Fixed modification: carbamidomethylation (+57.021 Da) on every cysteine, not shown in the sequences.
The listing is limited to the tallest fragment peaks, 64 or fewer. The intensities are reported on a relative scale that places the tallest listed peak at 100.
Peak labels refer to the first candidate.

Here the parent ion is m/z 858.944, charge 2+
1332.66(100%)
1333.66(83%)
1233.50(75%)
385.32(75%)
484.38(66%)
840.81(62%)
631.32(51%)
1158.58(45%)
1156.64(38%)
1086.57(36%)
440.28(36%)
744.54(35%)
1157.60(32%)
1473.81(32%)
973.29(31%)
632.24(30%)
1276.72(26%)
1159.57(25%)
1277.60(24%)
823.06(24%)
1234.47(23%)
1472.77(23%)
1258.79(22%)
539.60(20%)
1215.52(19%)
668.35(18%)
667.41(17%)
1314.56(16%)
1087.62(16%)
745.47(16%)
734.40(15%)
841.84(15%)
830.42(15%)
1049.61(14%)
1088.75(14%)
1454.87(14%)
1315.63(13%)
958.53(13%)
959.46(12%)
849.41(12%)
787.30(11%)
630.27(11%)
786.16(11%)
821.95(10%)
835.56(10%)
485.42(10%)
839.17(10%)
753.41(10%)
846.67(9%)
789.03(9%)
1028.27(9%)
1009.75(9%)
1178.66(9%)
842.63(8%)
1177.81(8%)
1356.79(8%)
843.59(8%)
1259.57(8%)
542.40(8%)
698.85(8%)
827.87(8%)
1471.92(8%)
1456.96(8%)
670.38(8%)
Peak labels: 385.32 (y3), 484.38 (y4), 485.42 (y4 isotope), 630.27 (b6), 631.32 (y5), 744.54 (y6), 745.47 (y6 isotope), 843.59 (y7), 958.53 (y8), 973.29 (b9), 1086.57 (b10), 1087.62 (y9), 1158.58 (y10), 1159.57 (y10 isotope), 1215.52 (b11-H2O), 1233.50 (b11), 1234.47 (b11 isotope), 1314.56 (b12-H2O), 1332.66 (b12), 1333.66 (b12 isotope)
Assignment: DSDLQAEDVLFVPLR
ID confidence: 99%
Other candidates: none found
Matched intensity: 51%
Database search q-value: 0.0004
Protein match: LysM domain-containing protein (KP509_21G002800, A0A8T2S9Y8)
Residues: 220-234
Species: Ceratopteris richardii
Measured neutral mass: 1715.873 Da

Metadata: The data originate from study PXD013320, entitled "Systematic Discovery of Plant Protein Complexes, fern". Sample organism: Ceratopteris richardii. The sample: run type: fraction series; material: frond extract; extract: native extract, size exclusion chromatography. Digestion was done with trypsin. MS/MS acquired on Orbitrap Fusion. Fragment tolerance: 0.5 m/z.